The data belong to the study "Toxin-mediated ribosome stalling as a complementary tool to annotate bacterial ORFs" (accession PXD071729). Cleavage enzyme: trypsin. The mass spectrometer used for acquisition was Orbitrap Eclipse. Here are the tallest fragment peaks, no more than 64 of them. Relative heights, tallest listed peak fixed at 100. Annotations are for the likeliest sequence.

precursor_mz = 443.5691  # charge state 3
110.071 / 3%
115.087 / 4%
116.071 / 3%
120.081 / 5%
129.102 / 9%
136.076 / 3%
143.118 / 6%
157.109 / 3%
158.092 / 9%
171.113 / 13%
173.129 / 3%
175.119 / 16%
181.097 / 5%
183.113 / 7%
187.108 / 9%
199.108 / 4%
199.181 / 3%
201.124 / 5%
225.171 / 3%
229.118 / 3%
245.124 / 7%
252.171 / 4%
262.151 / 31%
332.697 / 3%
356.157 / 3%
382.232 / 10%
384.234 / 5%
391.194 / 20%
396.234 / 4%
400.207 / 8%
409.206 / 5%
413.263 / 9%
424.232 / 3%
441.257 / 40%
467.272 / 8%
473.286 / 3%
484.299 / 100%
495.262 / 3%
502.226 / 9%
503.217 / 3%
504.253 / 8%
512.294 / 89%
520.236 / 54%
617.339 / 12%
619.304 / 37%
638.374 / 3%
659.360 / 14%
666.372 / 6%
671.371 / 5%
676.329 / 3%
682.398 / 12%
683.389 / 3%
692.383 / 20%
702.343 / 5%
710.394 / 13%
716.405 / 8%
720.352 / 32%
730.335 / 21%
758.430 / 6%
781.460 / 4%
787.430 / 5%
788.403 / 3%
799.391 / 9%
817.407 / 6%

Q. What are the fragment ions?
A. 143.118: internal LG-CO; 157.109: y1-H2O; 158.092: y1-NH3; 171.113: internal LG; 173.129: internal TV-CO; 175.119: y1; 181.097: internal PT-H2O; 183.113: internal TV-H2O; 199.108: internal PT; 201.124: internal TV; 229.118: internal VE; 245.124: y2-NH3; 262.151: y2; 384.234: b4; 391.194: y3; 396.234: b9-H2O 2+; 409.206: y7 2+; 413.263: a5; 424.232: b5-NH3; 441.257: b5; 484.299: a6; 502.226: y4-H2O; 512.294: b6; 520.236: y4; 619.304: y5; 682.398: a8; 692.383: b8-H2O; 702.343: y6-H2O; 710.394: b8; 720.352: y6; 799.391: y7-H2O; 817.407: y7

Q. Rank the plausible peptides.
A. RLGGGAPTVEESR
Certainty: near certain

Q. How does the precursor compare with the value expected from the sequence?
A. m/z calculated: 443.5688. Resulting error: +0.8 ppm.

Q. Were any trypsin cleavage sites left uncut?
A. The missed-cleavage count is 1, with no cut after R1.

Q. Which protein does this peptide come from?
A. Possible acyltransferase (Rv3814c, O07809), residues 219 to 231.

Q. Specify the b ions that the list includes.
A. b4, b5, b6 and b8.